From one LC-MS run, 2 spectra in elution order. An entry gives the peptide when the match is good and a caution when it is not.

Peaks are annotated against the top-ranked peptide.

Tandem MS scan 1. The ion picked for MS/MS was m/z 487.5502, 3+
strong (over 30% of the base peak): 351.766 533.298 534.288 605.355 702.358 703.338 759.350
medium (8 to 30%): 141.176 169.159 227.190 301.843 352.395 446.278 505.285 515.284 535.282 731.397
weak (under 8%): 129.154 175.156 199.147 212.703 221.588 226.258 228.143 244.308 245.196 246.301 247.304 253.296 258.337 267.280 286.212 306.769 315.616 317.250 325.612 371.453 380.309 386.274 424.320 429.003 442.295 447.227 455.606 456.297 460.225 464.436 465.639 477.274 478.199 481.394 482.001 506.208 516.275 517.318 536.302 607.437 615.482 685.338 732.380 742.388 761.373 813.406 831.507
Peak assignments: nothing assigned
Proposed sequence: unknown

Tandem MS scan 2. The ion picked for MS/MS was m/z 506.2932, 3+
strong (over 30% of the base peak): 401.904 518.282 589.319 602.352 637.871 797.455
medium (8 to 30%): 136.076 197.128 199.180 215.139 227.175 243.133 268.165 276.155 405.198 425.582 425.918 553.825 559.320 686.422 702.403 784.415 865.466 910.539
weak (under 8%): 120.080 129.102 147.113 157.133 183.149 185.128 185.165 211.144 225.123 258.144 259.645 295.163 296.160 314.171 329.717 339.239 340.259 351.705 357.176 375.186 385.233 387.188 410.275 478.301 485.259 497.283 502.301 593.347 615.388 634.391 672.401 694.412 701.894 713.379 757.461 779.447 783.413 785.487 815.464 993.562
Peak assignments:
y1+ +K: 147.11
y2+ +E: 276.16
y3+ +E: 405.20
y4+ +L: 518.28
y4++: 259.65
y5+ +A: 589.32
y5++: 295.16
y6+ +L: 702.40
y6++: 351.71
y7+ +Y: 865.47
y8+ +K: 993.56
y8++: 497.28
y9++ +L: 553.83
y10++ +P: 602.35
y10+++: 401.90
y11++ +A: 637.87
y11+++: 425.58
y12++ +L: 694.41
b2+ +EL: 243.13
b3+ +A: 314.17
b7+: 815.46
y1-H2O+: 129.10
y2-H2O+: 258.14
y3-H2O+: 387.19
y10-H2O++: 593.35
b2-H2O+: 225.12
b3-H2O+: 296.16
b6-H2O+: 634.39
b7-H2O+: 797.46
b8-H2O+: 910.54
a2+: 215.14
internal LA-CO: 157.13
internal PL-CO: 183.15
internal LA: 185.13
internal PL: 211.14
internal PLK: 339.24
internal APLK: 410.28
internal PLKY: 502.30
internal PLKYL: 615.39
internal PLKYLA: 686.42
immonium Y: 136.08
y11+++ 13C: 425.92
Proposed sequence: ELAPLKYLALEEK
Confidence: very strong
Mods: none
Error: +1.9 ppm

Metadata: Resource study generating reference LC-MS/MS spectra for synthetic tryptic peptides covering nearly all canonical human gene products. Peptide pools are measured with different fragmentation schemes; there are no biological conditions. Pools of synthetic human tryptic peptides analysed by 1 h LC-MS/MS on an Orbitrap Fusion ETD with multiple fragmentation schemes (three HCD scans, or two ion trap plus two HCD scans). Recorded for this sample: run type: standard. How were the ions fragmented? By HCD. Material: synthetic peptides.